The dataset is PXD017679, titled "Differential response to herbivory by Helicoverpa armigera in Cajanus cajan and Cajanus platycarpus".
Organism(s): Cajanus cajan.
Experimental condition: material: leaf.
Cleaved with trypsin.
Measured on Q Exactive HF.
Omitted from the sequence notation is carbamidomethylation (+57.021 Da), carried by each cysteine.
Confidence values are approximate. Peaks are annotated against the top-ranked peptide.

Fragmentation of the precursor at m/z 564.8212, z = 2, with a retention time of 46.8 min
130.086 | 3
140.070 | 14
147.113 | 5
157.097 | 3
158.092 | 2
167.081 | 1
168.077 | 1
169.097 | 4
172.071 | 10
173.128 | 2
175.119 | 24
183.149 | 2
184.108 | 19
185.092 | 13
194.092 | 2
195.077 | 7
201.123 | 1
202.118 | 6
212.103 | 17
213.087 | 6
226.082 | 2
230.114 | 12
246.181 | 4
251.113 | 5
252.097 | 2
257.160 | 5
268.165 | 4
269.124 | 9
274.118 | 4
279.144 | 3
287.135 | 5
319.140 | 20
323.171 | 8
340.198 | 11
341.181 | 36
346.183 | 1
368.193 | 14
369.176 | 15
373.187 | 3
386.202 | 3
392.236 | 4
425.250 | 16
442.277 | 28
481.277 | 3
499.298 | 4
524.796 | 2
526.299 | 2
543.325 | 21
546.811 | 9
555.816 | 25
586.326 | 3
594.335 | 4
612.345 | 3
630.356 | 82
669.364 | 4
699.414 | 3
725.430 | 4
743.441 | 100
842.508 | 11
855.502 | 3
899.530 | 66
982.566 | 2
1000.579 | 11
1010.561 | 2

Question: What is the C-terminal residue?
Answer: Arginine [R].

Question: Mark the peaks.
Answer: y1 = 175.119, y4 = 442.277, y5 = 543.325, y6 = 630.356, y7 = 743.441, y8 = 842.508, y9 = 899.530, y10 = 1000.579, b2 = 230.114, b3 = 287.135, b4 = 386.202, y1-NH3 = 158.092, y2-NH3 = 257.160, y4-NH3 = 425.250, y5-NH3 = 526.299, y6-H2O = 612.345, y7-H2O = 725.430, y10-H2O = 982.566, b2-H2O = 212.103, b2-NH3 = 213.087, b3-H2O = 269.124, b4-H2O = 368.193, b4-NH3 = 369.176, b5-H2O = 481.277, a2 = 202.118, parent-H2O++ = 555.816, GV internal = 157.097, PA internal = 169.097, LS-CO internal = 173.128, LS internal = 201.123, PAV internal = 268.165

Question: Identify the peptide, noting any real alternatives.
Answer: QTGVLSTPAVR (secure)

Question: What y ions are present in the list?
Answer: y1, y4, y5, y6, y7, y8, y9 and y10.

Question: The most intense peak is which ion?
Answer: The peak at m/z 743.441 comes from y7, that is, the last 7 residues (LSTPAVR), charge 1+.

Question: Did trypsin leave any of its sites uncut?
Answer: No missed sites.